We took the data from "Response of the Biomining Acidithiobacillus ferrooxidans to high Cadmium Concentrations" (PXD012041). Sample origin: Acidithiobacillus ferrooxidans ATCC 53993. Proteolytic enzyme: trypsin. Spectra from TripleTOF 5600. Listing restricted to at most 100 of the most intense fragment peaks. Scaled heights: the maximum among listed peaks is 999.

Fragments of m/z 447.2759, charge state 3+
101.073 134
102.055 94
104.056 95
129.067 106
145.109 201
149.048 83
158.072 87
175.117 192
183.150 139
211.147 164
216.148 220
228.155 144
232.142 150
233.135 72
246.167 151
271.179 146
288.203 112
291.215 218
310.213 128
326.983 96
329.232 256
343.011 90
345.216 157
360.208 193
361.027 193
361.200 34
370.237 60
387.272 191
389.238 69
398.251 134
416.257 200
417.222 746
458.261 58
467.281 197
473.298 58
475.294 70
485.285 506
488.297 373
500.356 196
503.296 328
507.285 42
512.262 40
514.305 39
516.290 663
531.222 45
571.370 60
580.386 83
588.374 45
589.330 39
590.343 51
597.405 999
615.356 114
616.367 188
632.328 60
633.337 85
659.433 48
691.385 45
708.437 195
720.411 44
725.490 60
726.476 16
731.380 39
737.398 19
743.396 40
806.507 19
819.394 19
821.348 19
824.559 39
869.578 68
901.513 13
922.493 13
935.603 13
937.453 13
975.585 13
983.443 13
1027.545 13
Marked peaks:
- y1 +R, 175.117
- y2 +I, 288.203
- y3 +V, 387.272
- y4 +I, 500.356
- y5 +P, 597.405
- b1 +[iTRAQ4plex]-S, 232.142
- b3 +QG, 417.222
- b4 +V, 516.290
- b5 +V, 615.356
- y2-17, 271.179
- y5-17, 580.386
- y6-17, 708.437
- a4, 488.297
- int PIV, 310.213
- immonium Q, 101.073
- tag ion, 145.109
Interpretation: [iTRAQ4plex]-SQGVVQPIVIR
Reliability: confident
Modified residues: an iTRAQ 4-plex tag on the N-terminus | Mass error: -3.5 ppm | Matched intensity: 46% | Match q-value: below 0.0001 | Residues the ladder does not order: Q2-G3